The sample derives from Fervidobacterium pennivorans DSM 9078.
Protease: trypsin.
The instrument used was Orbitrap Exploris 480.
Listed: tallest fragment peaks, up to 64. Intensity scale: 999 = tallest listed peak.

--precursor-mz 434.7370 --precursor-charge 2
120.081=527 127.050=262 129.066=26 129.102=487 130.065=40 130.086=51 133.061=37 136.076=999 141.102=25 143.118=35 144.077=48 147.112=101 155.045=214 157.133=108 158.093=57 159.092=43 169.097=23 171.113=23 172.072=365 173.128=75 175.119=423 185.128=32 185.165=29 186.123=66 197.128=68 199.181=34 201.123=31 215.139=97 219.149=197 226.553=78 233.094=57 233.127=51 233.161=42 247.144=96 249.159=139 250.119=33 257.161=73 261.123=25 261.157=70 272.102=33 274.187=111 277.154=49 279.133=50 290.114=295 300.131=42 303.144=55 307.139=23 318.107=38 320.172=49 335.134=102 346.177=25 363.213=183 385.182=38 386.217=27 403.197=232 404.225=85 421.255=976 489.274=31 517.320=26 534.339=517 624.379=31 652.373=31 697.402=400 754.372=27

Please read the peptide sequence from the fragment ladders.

Precursor (2+) at m/z 434.7370: neutral mass 867.459 Da.

Reading the y ions from the C-terminus, with water plus a proton (19.018) as the start:
y1 175.119: +156.101 = R
y2 274.187: +99.068 = V
y3 421.255: +147.068 = F
y4 534.339: +113.084 = L/I
y5 697.402: +163.063 = Y
Mass difference, last y ion to MH+: 171.06 = tentatively G + N, order unknown

b ions, from the N-terminus, starting at a proton (1.007):
b2 172.072: +171.065 = tentatively G + N, order unknown
b3 335.134: +163.062 = Y

These steps get as far as [171.065]YLFVR, leaving the gaps open. Leu and Ile weigh the same, so both are written L.

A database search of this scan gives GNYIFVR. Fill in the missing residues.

Gap 171.065 -> GN (171.064)
The whole peptide comes to 867.460 Da, against 867.459 measured.

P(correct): 0.98
Interpreted peaks:
120.081,immonium F
136.076,immonium Y
144.077,a2
155.045,b2-NH3
158.093,y1-NH3
172.072,b2
175.119,y1
219.149,int(FV-CO)
247.144,int(FV)
249.159,int(YI-CO)
257.161,y2-NH3
261.157,int(IF)
274.187,y2
277.154,int(YI)
307.139,a3
318.107,b3-NH3
335.134,b3
404.225,y3-NH3
421.255,y3
534.339,y4
697.402,y5